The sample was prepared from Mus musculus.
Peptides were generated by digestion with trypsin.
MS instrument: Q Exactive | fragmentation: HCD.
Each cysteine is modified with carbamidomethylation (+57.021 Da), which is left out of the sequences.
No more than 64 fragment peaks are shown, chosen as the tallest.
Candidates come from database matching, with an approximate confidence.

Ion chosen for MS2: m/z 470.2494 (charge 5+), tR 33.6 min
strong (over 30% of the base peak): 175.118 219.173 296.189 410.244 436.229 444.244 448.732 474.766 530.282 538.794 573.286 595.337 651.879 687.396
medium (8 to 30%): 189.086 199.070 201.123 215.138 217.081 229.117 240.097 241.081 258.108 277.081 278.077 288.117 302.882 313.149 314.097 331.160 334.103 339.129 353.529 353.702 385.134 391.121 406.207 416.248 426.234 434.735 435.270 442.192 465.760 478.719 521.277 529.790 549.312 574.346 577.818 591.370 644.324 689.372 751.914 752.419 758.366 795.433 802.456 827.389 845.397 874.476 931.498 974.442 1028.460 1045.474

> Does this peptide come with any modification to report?
Modifications to report: none.

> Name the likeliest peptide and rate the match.
1. KSDLEANSEALIQEIDFLRR | very strong, 99%

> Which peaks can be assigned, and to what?
- 175.118: y1
- 189.086: int. SE-28
- 199.070: int. SE-18
- 201.123: int. DL-28
- 217.081: int. SE
- 229.117: int. DL
- 240.097: int. QE-18
- 258.108: int. QE
- 288.117: int. SEA
- 296.189: y4^2
- 313.149: b3-18
- 331.160: b3
- 353.702: y5^2
- 410.244: y6^2
- 416.248: a4
- 426.234: b4-18
- 444.244: b4
- 465.760: y7-18^2
- 474.766: y7^2
- 478.719: b9-18^2
- 529.790: y8-18^2
- 530.282: y8-17^2
- 538.794: y8^2
- 573.286: b5
- 574.346: y4-17
- 591.370: y4
- 595.337: y9^2
- 644.324: b6
- 651.879: y10^2
- 687.396: y11^2
- 689.372: y5-17
- 751.914: y12^2
- 752.419: y12^2 13C
- 758.366: b7
- 795.433: y13^2
- 802.456: y6-17
- 827.389: b8-18
- 845.397: b8
- 931.498: y7-17
- 974.442: b9
- 1045.474: b10

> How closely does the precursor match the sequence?
Using the theoretical m/z of 470.2509, one obtains an error of -3.1 ppm.

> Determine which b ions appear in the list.
b3, b4, b5, b6, b7, b8, b9 and b10.

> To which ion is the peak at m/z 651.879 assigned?
The identity of the m/z 651.879 peak is y10^2: the last 10 residues (LIQEIDFLRR), charge 2+.